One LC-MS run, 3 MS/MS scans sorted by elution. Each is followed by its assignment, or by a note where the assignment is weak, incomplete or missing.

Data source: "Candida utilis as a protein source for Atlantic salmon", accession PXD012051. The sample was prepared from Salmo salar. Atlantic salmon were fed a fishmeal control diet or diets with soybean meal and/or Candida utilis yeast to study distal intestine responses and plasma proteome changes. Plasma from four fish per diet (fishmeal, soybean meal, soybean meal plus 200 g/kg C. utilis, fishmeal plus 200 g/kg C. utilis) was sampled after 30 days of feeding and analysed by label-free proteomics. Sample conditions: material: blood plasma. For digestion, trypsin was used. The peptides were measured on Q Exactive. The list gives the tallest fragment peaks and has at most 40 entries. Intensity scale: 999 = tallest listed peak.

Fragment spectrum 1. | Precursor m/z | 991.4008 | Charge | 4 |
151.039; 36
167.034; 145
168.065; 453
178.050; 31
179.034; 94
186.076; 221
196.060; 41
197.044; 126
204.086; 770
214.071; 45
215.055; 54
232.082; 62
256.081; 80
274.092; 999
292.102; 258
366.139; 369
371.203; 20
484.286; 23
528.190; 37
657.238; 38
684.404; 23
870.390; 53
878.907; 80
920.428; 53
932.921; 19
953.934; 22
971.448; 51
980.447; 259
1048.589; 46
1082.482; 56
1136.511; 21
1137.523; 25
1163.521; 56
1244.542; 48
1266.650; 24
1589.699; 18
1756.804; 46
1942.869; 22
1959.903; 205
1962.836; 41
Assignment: DN(HexNAc4Hex5NeuAc2)C(cam)TSMGGHLSILHSK as its M+1 isotope, very likely, 90%
Matched intensity: 76%; Cleavages seen: 5 of 15
Peaks accounted for: 168.07 [HexNAc-2H2O] | 186.08 [HexNAc-H2O] | 204.09 [HexNAc] | 274.09 [NeuAc-H2O] | 292.10 [NeuAc] | 366.14 [HexHexNAc] | 371.20 [y3] | 484.29 [y4] | 528.19 [Hex2HexNAc] | 657.24 [HexHexNAcNeuAc] | 684.40 [y6] | 878.91 [Y0++] | 980.45 [Y1++] | 1048.59 [y10] | 1266.65 [y12] | 1756.80 [Y0] | 1959.90 [Y1]

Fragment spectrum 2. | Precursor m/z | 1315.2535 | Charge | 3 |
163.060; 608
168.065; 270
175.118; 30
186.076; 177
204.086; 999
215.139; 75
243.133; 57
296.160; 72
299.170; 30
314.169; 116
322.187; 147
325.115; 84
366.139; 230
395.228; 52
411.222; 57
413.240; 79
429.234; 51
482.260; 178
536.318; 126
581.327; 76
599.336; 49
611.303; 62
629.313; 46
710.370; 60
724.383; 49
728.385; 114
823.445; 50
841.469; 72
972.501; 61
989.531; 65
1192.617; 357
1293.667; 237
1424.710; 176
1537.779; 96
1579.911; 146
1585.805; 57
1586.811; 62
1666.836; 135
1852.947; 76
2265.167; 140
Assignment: not identified

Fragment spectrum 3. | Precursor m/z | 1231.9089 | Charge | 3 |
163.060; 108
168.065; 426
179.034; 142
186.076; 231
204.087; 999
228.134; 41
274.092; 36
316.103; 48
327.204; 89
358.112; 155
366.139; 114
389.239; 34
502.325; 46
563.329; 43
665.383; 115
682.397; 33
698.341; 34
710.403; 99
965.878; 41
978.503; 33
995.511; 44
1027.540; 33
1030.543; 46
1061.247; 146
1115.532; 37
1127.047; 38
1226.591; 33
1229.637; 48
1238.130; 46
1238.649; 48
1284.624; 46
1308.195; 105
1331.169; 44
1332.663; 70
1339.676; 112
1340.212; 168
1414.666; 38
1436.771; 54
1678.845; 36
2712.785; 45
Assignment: INVVHFN(HexNAc2Hex5)NTPISDM(ox)LVYLLEK as its M+2 isotope, very likely, 90%
Matched intensity: 60%; Cleavages seen: 8 of 20
Peaks accounted for: 168.07 [HexNAc-2H2O] | 186.08 [HexNAc-H2O] | 204.09 [HexNAc] | 228.13 [b2] | 327.20 [b3] | 366.14 [HexHexNAc] | 389.24 [y3] | 502.33 [y4] | 563.33 [b5] | 665.38 [y5] | 710.40 [b6] | 978.50 [b17-H2O++] | 1238.13 [Y0++] | 1339.68 [Y1++] | 1436.77 [y12]